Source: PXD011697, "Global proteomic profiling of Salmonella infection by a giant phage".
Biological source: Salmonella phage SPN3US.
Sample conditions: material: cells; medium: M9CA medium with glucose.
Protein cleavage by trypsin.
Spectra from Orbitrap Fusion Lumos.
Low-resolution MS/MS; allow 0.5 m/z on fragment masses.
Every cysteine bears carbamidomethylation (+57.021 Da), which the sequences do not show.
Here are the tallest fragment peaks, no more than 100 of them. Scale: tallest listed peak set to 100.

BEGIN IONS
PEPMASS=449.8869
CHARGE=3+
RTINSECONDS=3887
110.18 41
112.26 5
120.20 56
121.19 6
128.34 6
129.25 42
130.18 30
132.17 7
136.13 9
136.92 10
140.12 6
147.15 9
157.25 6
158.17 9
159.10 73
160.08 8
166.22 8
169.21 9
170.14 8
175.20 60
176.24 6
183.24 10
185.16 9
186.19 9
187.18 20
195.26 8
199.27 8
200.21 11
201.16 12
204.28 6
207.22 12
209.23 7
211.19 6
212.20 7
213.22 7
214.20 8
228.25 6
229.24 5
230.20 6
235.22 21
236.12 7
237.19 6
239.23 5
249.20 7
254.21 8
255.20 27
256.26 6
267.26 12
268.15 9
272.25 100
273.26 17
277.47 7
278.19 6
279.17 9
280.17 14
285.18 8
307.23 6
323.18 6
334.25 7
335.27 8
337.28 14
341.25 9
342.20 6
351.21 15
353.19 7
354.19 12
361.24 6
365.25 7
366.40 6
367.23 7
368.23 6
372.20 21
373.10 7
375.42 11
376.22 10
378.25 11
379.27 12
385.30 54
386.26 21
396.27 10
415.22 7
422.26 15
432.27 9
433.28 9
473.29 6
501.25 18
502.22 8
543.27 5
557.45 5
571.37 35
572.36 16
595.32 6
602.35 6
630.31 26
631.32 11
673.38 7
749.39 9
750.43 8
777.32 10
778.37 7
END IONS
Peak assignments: 175.20 = y1 +R, 272.25 = y2 +P, 385.30 = y3 +L, 571.37 = y4 +W, 557.45 = y8^2, 235.22 = b2 +SF, 372.20 = b3 +H, 501.25 = b4 +E, 630.31 = b5 +E, 777.32 = b6 +F, 158.17 = y1-NH3, 254.21 = y2-H2O, 255.20 = y2-NH3, 354.19 = b3-H2O, 207.22 = a2, 110.18 = Imm-H, 120.20 = Imm-F, 159.10 = Imm-W, 373.10 = b3 iso1, 572.36 = y4 iso1, 631.32 = b5 iso1, 778.37 = b6 iso1
Proposed sequence: SFHEEFWLPR (secure)
Mass error: -1.4 ppm; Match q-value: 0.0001; Source protein: Putative nuclease SbcCD D subunit (SPN3US_0027, G5DEC0); Location: 194-203; Organism: Salmonella phage; Precursor neutral mass: 1346.639 Da; Stretches of unproven order: S1-F2